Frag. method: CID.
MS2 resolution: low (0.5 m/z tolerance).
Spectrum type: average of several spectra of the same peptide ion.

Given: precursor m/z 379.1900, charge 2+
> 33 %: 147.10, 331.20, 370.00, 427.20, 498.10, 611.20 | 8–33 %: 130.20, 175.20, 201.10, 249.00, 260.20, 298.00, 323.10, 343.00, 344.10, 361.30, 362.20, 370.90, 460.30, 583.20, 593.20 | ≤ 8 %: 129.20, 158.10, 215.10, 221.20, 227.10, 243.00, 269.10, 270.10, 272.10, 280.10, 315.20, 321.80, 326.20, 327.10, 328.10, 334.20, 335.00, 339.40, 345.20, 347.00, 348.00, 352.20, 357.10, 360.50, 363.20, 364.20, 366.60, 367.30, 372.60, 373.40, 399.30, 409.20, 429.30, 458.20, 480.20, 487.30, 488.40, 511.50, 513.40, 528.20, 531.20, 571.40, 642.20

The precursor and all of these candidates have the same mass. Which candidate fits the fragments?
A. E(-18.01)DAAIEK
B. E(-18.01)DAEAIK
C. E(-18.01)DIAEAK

B. Matched b and y ions: 6 for A, 10 for B and 5 for C.

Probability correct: 0.99
Ions assigned: 147.10 y1; 227.10 b2; 260.20 y2; 270.10 a3; 280.10 b3-18; 298.00 b3; 331.20 y3; 370.00 parent-18^2; 409.20 b4-18; 427.20 b4; 460.30 y4; 480.20 b5-18; 498.10 b5; 531.20 y5; 593.20 b6-18; 611.20 b6